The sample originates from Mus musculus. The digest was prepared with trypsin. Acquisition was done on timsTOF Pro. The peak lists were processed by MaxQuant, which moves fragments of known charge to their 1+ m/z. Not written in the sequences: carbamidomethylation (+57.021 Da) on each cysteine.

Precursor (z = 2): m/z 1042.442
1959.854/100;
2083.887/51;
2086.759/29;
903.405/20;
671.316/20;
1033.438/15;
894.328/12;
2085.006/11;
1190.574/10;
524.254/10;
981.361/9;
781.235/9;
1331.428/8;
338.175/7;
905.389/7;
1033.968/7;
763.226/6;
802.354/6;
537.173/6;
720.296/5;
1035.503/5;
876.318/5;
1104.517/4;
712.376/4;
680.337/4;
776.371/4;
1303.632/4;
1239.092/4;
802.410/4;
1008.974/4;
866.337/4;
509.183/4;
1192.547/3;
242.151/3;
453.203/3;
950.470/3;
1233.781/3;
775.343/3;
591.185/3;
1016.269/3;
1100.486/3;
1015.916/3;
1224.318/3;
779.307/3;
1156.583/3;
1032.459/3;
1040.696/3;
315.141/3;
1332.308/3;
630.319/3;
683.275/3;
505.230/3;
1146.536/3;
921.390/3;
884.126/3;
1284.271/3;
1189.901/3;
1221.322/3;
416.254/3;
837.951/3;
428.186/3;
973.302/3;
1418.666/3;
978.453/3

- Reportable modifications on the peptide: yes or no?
  No, none to report.

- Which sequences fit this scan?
  GDGCFEDISSITMFADYR (secure)

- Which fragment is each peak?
  453.203 y(3), 524.254 y(4), 671.316 y(5), 802.354 y(6), 903.405 y(7), 1190.574 y(10), 1303.632 y(11), 1418.666 y(12), 537.173 b(5), 781.235 b(7), 894.328 b(8), 981.361 b(9), 763.226 b(7)-H2O, 876.318 b(8)-H2O, 509.183 a(5), 866.337 a(8), 1033.438 precursor-H2O²⁺, 505.230 int. FEDI

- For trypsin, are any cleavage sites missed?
  Zero missed sites.

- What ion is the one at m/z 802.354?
  m/z 802.354 is identified as y(6), representing the last 6 residues (MFADYR), charge 1+.